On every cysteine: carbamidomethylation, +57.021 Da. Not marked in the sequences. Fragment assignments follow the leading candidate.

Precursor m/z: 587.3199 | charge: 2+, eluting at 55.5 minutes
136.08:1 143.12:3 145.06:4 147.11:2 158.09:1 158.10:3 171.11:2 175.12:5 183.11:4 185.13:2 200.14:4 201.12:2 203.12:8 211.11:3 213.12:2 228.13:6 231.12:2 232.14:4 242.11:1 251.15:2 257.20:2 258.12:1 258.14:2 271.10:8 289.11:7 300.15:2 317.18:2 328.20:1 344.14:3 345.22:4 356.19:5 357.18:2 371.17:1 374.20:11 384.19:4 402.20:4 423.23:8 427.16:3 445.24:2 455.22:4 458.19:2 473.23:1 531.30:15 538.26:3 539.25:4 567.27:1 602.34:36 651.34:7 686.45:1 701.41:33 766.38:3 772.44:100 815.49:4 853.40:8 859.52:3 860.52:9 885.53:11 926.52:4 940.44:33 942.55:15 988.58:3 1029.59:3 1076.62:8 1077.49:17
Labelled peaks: 175.12 y(1) +R, 232.14 y(2) +G, 345.22 y(3) +I, 531.30 y(4) +W, 602.34 y(5) +A, 701.41 y(6) +V, 772.44 y(7) +A, 885.53 y(8) +I, 942.55 y(9) +G, 1029.59 y(10) +S, 145.06 b(2) +SG, 289.11 b(4) +SG, 402.20 b(5) +I, 473.23 b(6) +A, 158.09 y(1)-17, 328.20 y(3)-17, 271.10 b(4)-18, 384.19 b(5)-18, 455.22 b(6)-18, 374.20 a(5), 445.24 a(6), 143.12 int. GI-28, 171.11 int. GI, 185.13 int. IA, 258.12 int. AW, 258.14 int. SGI
Peptide: SGSGIAVAWIGR
Confidence: high
Mods: none
Molecular formula: C52H84N16O15
Intensity explained: 61%
Cleavages seen: 10 of 11
From protein: Coatomer subunit alpha (A0A5K4F234)
Protein's organism: Schistosoma mansoni
Neutral mass: 1172.625 Da
Order not shown by the fragments: S1-G2
Probably mixed in: INLDDIHSSDIDFTR, 3+, precursor 587.62. Ions: 228.13 b(2), 423.23 y(3), 538.26 y(4), 651.34 y(5), 766.38 y(6), 853.40 y(7), 940.44 y(8), 1077.49 y(9)

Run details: Species of origin: Schistosoma mansoni. Sample conditions: material: esophageal fragment of adult worm; time: adult, 45 days after mouse infection. Cleaved with trypsin. Source instrument: Q Exactive HF.